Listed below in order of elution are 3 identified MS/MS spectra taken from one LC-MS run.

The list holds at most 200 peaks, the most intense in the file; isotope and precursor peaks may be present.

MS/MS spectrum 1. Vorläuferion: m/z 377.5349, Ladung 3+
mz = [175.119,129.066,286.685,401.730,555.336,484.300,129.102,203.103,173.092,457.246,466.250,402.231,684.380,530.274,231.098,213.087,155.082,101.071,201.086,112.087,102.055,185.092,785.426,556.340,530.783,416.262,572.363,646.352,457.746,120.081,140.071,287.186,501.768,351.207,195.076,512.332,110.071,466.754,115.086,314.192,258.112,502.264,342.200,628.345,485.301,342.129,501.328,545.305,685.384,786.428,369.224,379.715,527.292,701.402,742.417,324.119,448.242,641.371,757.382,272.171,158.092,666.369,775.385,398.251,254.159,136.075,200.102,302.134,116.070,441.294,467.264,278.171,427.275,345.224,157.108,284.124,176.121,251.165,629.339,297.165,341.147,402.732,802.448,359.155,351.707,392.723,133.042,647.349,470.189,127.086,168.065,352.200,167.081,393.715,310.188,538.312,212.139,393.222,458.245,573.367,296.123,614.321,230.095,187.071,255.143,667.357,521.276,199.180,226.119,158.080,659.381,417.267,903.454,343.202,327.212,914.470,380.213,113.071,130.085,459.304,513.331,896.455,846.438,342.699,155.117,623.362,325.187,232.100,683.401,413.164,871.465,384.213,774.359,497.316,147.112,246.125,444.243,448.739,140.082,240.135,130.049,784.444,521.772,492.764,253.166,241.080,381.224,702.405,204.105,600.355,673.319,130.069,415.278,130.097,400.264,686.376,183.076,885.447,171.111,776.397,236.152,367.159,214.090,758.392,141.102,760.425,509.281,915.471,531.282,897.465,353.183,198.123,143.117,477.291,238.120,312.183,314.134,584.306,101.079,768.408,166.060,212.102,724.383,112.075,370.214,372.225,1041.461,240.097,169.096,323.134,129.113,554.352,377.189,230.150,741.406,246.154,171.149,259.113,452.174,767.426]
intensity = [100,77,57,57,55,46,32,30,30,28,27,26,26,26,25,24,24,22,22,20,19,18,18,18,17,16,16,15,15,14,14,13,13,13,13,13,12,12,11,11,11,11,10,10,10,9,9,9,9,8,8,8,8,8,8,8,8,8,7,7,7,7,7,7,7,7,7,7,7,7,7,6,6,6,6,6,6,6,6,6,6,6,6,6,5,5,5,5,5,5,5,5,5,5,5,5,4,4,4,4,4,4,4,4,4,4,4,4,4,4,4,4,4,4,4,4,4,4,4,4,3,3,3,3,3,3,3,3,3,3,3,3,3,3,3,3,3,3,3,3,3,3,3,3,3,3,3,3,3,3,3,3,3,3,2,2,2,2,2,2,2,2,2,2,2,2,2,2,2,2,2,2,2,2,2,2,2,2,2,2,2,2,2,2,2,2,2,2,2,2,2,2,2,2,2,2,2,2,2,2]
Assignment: AGAETEAGLRR (firm, 99%)
Calculated monoisotopic mass: 1129.5840 Da | Mass error: -1.0 ppm | Precursor neutral mass: 1129.583 Da
Identified fragments:
101.071,a2
102.055,immonium E
112.087,immonium R-NH3
129.066,b2
129.113,immonium R
143.117,int(GL-CO)
157.108,y1-H2O
158.092,y1-NH3
171.111,int(GL)
173.092,int(AE-CO)
175.119,y1
176.121,y1 iso1
183.076,int(AE-H2O)
200.102,b3
201.086,int(AE)
203.103,int(ET-CO)
204.105,int(ET-CO) iso1
213.087,int(ET-H2O)
214.090,int(ET-H2O) iso1
231.098,int(ET)
232.100,int(ET) iso1
251.165,y4++
278.171,y5-NH3++
284.124,int(AET-H2O)
286.685,y5++
287.186,y5++ iso1
302.134,int(AET)
314.192,y2-NH3
327.212,int(GLR)
342.200,y6-H2O++
342.699,y6-H2O++ iso1
351.207,y6++
351.707,y6++ iso1
359.155,int(GAET)
392.723,y7-H2O++
393.222,y7-H2O++ iso1
398.251,int(AGLR)
401.730,y7++
402.231,y7++ iso1
402.732,y7++ iso2
427.275,y3-NH3
457.246,y8-H2O++
457.746,y8-H2O++ iso1
458.245,y8-H2O++ iso2
466.250,y8++
466.754,y8++ iso1
484.300,y4-NH3
485.301,y4-NH3 iso1
492.764,y9-H2O++
501.328,y4
501.768,y9++
521.276,y10-H2O++
521.772,y10-NH3++
530.274,y10++
555.336,y5-NH3
556.340,y5-NH3 iso1
572.363,y5
573.367,y5 iso1
683.401,y6-H2O
684.380,y6-NH3
685.384,y6-NH3 iso1
701.402,y6
702.405,y6 iso1
784.444,y7-H2O
785.426,y7-NH3
786.428,y7-NH3 iso1
802.448,y7
914.470,y8-NH3
915.471,y8-NH3 iso1

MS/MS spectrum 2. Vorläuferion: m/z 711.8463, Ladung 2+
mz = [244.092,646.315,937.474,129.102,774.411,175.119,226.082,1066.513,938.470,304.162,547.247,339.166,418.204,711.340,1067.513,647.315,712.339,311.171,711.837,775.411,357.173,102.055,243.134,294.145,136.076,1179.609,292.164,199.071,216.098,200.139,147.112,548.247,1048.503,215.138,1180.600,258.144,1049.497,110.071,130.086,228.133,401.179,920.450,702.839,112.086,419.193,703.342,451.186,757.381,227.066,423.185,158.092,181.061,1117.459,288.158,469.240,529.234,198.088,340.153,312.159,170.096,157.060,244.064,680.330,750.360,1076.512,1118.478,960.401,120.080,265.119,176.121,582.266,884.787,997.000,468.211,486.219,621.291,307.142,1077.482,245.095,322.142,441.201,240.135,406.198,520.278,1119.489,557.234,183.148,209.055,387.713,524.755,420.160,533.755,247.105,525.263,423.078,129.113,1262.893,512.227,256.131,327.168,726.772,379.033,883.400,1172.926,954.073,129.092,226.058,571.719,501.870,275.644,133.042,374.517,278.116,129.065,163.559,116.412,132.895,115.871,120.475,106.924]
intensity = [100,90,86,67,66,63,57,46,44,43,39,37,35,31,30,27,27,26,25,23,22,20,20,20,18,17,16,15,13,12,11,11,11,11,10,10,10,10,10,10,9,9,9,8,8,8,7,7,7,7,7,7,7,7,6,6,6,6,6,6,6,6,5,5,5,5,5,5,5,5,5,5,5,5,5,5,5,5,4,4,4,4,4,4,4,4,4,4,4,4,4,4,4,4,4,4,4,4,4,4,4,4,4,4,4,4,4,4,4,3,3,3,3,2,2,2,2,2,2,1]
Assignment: ENLEYKVENER (firm, 99%)
Calculated monoisotopic mass: 1421.6787 Da | Mass error: -0.4 ppm | Precursor neutral mass: 1421.678 Da
Identified fragments:
102.055,a1
112.086,immonium R-NH3
129.113,immonium R
136.076,immonium Y
158.092,y1-NH3
175.119,y1
176.121,y1 iso1
200.139,int(NL-CO)
215.138,int(LE-CO)
216.098,a2
226.082,b2-H2O
227.066,b2-NH3
228.133,int(NL)
243.134,int(LE)
244.092,b2
245.095,b2 iso1
292.164,int(YK)
304.162,y2
339.166,b3-H2O
340.153,b3-NH3
357.173,b3
387.713,y6++
401.179,y3-NH3
406.198,int(LEY)
418.204,y3
468.211,b4-H2O
469.240,y7++
486.219,b4
520.278,int(EYKV)
524.755,y8-H2O++
529.234,y4-H2O
547.247,y4
548.247,y4 iso1
646.315,y5
647.315,y5 iso1
702.839,p-H2O++
703.342,p-H2O++ iso1
757.381,y6-NH3
774.411,y6
775.411,y6 iso1
920.450,y7-NH3
937.474,y7
938.470,y7 iso1
1048.503,y8-H2O
1049.497,y8-H2O iso1
1066.513,y8
1067.513,y8 iso1
1179.609,y9

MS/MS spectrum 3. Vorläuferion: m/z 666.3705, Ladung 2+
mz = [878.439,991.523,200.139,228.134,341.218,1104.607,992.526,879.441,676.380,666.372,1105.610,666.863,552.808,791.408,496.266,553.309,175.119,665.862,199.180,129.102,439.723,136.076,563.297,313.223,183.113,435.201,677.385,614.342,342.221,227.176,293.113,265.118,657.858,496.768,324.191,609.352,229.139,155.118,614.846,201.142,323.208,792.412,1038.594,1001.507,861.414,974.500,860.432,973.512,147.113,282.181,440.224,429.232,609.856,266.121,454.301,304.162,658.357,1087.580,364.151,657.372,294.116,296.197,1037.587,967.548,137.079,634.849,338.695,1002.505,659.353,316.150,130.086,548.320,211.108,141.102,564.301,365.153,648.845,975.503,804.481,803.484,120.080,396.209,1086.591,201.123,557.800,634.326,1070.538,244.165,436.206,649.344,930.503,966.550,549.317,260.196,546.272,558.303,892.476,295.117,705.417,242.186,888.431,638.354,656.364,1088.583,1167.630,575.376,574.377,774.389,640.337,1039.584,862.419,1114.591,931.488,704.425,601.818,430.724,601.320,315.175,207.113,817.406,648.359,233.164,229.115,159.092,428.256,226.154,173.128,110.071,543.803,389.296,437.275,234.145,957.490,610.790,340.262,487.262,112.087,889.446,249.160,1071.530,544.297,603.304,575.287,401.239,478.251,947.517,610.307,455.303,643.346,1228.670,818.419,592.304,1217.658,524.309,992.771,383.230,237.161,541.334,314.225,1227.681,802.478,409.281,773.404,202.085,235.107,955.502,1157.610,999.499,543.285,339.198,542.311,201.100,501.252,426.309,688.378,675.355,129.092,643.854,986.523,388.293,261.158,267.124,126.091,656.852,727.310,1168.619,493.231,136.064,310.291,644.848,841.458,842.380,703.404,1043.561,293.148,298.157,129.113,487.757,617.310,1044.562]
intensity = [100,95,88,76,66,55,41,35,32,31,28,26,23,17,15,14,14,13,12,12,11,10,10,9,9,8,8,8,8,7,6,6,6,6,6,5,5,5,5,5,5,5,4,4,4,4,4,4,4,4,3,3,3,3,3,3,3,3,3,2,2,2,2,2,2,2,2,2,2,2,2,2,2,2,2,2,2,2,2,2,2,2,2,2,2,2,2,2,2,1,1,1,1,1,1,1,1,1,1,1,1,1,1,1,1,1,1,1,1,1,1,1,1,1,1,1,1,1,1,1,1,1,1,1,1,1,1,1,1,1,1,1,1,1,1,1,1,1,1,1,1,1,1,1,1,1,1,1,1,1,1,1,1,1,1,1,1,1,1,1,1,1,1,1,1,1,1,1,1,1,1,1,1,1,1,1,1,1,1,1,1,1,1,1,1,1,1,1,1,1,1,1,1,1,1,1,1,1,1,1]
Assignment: NLLISDLKMER (firm, 99%)
Calculated monoisotopic mass: 1330.7279 Da | Mass error: -1.1 ppm | Precursor neutral mass: 1330.726 Da
Identified fragments:
112.087,immonium R-NH3
129.113,immonium R
173.128,int(IS-CO)
175.119,y1
183.113,int(IS-H2O)
199.180,int(LL-CO)
200.139,a2
201.123,int(IS)
201.142,a2 iso1
211.108,b2-NH3
227.176,int(LL)
228.134,b2
229.139,b2 iso1
242.186,int(LK)
304.162,y2
313.223,a3
314.225,a3 iso1
316.150,int(ISD)
323.208,b3-H2O
324.191,b3-NH3
338.695,y5++
339.198,y5++ iso1
340.262,int(LLI)
341.218,b3
342.221,b3 iso1
396.209,y6++
426.309,a4
429.232,int(LISD)
435.201,y3
436.206,y3 iso1
437.275,b4-NH3
439.723,y7++
440.224,y7++ iso1
454.301,b4
455.303,b4 iso1
487.262,y8-H2O++
487.757,y8-NH3++
496.266,y8++
496.768,y8++ iso1
524.309,b5-NH3
541.334,b5
543.803,y9-H2O++
544.297,y9-NH3++
546.272,y4-NH3
552.808,y9++
553.309,y9++ iso1
563.297,y4
564.301,y4 iso1
609.352,y10++
609.856,y10++ iso1
638.354,b6-H2O
656.364,b6
657.372,p-H2O++
657.858,p-NH3++
658.357,p-NH3++ iso1
666.372,p++
676.380,y5
677.385,y5 iso1
773.404,y6-H2O
791.408,y6
792.412,y6 iso1
860.432,y7-H2O
861.414,y7-NH3
862.419,y7-NH3 iso1
878.439,y7
879.441,y7 iso1
973.512,y8-H2O
974.500,y8-NH3
975.503,y8-NH3 iso1
991.523,y8
992.526,y8 iso1
1086.591,y9-H2O
1087.580,y9-NH3
1088.583,y9-NH3 iso1
1104.607,y9
1105.610,y9 iso1

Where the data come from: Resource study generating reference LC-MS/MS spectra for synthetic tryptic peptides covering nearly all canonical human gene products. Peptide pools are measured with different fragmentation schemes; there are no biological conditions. Conditions of this sample: run type: standard. Fragmentation technique: HCD. Material: synthetic peptides.